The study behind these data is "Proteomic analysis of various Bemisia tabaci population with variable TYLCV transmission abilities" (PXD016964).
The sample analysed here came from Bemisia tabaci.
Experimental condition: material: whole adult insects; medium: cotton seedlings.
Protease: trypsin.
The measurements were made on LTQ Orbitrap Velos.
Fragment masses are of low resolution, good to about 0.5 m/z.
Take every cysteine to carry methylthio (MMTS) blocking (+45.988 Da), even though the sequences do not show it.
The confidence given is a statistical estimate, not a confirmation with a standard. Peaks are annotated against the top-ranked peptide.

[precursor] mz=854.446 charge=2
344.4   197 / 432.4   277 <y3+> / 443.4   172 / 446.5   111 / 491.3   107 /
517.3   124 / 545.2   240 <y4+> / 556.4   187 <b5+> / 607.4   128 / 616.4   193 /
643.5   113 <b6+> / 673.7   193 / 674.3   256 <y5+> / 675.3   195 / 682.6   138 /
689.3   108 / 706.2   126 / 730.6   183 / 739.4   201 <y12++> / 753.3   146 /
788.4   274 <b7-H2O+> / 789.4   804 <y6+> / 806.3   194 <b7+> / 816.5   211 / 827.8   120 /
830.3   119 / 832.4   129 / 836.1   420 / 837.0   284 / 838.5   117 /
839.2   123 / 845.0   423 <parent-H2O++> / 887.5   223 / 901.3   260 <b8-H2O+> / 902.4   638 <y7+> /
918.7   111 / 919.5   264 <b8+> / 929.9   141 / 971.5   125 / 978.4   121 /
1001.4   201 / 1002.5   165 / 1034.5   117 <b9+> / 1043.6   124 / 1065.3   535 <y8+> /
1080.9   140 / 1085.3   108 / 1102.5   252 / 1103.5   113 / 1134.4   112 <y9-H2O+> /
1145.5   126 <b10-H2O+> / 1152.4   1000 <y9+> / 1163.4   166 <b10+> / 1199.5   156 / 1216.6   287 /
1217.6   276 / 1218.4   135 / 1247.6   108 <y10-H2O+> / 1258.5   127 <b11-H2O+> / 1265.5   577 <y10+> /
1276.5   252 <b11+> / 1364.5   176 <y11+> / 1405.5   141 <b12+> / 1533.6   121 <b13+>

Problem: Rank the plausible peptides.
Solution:
1. TELVLSYLDELEQR - secure, 99%

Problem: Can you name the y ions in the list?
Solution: y3, y4, y5, y6, y7, y8, y9, y10, y11 and y12.